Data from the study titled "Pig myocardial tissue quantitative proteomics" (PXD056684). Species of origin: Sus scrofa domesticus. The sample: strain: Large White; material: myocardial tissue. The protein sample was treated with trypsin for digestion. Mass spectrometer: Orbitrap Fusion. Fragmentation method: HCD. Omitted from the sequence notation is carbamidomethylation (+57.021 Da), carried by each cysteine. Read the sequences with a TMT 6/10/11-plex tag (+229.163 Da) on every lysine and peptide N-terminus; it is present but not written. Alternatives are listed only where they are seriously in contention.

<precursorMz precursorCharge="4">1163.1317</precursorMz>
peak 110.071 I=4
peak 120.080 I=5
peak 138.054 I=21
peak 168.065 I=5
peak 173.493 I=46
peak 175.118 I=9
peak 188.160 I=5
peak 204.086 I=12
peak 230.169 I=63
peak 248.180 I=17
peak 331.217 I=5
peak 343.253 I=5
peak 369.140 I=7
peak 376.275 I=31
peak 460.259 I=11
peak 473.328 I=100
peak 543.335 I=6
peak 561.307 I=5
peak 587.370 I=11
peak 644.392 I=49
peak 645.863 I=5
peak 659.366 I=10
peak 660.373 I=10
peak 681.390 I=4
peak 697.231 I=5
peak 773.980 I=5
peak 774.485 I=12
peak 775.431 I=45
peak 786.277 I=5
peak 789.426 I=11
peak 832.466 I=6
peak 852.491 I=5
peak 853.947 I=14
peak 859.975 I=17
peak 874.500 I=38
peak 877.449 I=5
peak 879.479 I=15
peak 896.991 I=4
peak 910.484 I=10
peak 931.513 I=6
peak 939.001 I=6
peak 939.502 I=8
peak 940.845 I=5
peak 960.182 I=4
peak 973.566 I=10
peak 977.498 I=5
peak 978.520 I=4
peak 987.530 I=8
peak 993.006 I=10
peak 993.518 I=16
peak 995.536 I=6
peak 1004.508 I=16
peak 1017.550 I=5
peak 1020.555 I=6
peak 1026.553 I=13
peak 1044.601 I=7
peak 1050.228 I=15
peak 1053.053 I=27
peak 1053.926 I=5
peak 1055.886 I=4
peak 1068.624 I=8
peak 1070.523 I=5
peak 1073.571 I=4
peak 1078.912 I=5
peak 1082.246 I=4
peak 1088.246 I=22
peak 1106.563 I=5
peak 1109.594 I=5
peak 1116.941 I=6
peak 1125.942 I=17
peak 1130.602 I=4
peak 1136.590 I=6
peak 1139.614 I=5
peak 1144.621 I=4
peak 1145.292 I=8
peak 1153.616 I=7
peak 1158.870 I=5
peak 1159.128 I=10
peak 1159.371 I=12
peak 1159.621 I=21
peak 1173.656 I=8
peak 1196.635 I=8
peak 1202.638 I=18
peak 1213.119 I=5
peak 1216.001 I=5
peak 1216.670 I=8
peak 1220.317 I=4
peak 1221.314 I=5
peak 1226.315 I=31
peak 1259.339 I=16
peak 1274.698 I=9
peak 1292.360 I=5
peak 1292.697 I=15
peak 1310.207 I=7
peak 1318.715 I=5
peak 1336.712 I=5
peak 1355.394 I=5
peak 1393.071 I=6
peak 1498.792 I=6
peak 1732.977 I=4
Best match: TETVTAGDKSEELGLDSSKPSGTVANLTEAVVMGNPK, confident
Monoisotopic mass: 4648.4929 Da | Error: +1.0 ppm | Matched intensity: 65% | Cleavages seen: 28 of 36 | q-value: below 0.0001 | Stretches of unproven order: T5-A6, G7-D8, S10-E11, S17-K19, P20-S21, G22-V24
Peak identities: tag ion 230.17, b_1 331.22, y_1 376.28, b_2 460.26, y_2 473.33, b_3 561.31, y_3 587.37, y_4 644.39, b_4 660.37, b_9(2+) 681.39, y_5 775.43, b_11(2+) 789.43, b_6 832.47, b_12(2+) 853.95, y_6 874.50, b_19(3+) 879.48, b_13(2+) 910.48, b_14(2+) 939.00, b_14(2+) 13C 939.50, b_21(3+) 940.85, y_7 973.57, b_15(2+) 995.54, b_8 1004.51, b_24(3+) 1026.55, y_8 1044.60, b_25(3+) 1050.23, b_16(2+) 1053.05, b_26(3+) 1088.25, b_27(3+) 1125.94, precursor-NH3(4+) 1158.87, precursor-NH3(4+) 13C 1159.13, precursor-NH3(4+) 13C2 1159.37, b_28(3+) 1159.62, y_9 1173.66, b_29(3+) 1202.64, y_29(3+) 1216.00, b_30(3+) 1226.32, b_31(3+) 1259.34, y_10 1274.70, b_32(3+) 1292.36, b_32(3+) 13C 1292.70, b_19-NH3(2+) 1310.21, b_19(2+) 1318.72, b_35(3+) 1393.07